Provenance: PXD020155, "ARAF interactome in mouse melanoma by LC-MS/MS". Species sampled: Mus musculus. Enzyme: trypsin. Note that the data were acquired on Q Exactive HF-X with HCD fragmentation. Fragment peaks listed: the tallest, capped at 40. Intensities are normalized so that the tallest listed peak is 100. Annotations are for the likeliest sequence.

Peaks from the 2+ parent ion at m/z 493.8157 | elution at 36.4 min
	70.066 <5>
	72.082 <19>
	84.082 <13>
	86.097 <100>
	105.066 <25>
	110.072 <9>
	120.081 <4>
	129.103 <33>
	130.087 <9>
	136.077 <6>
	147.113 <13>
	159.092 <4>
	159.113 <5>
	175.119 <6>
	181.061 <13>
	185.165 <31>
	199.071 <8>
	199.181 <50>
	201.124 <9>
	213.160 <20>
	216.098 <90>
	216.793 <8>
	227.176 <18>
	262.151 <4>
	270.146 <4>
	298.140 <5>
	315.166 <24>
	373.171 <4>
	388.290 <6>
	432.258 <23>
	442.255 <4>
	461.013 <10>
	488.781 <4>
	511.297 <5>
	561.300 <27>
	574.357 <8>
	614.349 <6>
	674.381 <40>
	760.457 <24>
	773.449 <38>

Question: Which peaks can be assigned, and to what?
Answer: y1+ (147.113) | y3+ (388.290) | y5+ (574.357) | y7+ (760.457) | b2+ (227.176) | y1-H2O+ (129.103) | y1-NH3+ (130.087) | a2+ (199.181) | int(ADK) (315.166) | int(SVAD) (373.171) | imm V (72.082) | imm K-NH3 (84.082) | imm L/I (86.097)

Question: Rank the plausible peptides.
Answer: ILSVADKIK [0.99]

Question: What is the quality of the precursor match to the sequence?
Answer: The calculated m/z comes out at 493.8159, for an error of -0.3 ppm.

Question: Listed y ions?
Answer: y1, y3, y5 and y7.

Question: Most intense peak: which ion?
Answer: For m/z 86.097, the assignment is imm L/I: the immonium ion of leucine or isoleucine.